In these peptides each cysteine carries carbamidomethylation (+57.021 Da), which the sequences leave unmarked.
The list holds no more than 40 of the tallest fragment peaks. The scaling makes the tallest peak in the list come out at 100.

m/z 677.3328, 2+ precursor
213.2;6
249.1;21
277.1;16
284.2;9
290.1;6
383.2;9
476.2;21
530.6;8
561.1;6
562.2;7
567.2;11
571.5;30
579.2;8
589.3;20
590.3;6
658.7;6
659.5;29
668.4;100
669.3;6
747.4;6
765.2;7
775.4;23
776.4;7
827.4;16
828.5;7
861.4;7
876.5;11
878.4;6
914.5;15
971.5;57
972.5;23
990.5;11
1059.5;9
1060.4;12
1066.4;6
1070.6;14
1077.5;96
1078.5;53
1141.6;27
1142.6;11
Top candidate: YISNTWLWDR [0.99]
Monoisotopic mass: 1352.6513 Da | Error: -0.2 ppm | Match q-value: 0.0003 | Neutral mass: 1352.651 Da | Stretches of unproven order: Y1-I2, D9-R10
Peak annotations: y2 = 290.1, y3 = 476.2, y4 = 589.3, y5 = 775.4, y6 = 876.5, y7 = 990.5, y8 = 1077.5, b2 = 277.1, b5 = 579.2, b7 = 878.4, y8-H2O = 1059.5, y8-NH3 = 1060.4, b5-H2O = 561.1, b5-NH3 = 562.2, b6-H2O = 747.4, b7-NH3 = 861.4, a2 = 249.1, prec-H2O^2 = 668.4, y4 isotope = 590.3, y5 isotope = 776.4, y8 isotope = 1078.5

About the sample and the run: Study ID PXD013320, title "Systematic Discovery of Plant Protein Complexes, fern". The specimen is from Ceratopteris richardii. The sample: run type: fraction series; material: frond extract; extract: native extract, size exclusion chromatography. Digest: trypsin. Analysis was carried out on Orbitrap Fusion. Fragment masses are of low resolution, good to about 0.5 m/z.